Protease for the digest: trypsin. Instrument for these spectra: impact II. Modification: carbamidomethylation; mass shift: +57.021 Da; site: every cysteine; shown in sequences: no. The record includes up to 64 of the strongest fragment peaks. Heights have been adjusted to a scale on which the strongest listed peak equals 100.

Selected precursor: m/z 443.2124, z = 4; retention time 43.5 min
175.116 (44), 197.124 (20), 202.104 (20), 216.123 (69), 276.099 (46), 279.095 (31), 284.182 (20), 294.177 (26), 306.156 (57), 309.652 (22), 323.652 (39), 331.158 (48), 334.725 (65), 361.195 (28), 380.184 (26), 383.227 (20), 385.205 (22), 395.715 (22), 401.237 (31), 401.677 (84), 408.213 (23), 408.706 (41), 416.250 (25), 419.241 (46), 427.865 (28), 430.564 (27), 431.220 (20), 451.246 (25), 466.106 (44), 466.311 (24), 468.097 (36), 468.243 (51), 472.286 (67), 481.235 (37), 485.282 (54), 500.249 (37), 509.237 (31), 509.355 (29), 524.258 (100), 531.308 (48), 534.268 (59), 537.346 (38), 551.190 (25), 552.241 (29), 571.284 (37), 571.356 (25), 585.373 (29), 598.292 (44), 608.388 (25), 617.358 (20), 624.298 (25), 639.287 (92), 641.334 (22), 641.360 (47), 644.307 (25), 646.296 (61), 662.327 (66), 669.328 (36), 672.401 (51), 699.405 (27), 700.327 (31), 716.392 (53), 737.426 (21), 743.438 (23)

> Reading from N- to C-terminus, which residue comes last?
Arginine, i.e. R.

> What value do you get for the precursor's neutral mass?
1768.820 Da, obtained as 4 × (m/z − 1.00728).

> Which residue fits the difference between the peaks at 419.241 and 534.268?
A difference of 115.027 is observed; it matches aspartate (D), residue mass 115.027.

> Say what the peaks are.
y1	175.116
y2	306.156
y3	419.241
y4	534.268
y5	662.327
y6++	395.715
b3	331.158
y5-H2O	644.307
y7-H2O++	468.243

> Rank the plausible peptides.
SKDLDEEYKQDLMR (0.99)

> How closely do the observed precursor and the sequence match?
The theoretical value, m/z 443.2148, yields a relative error of -5.5 ppm.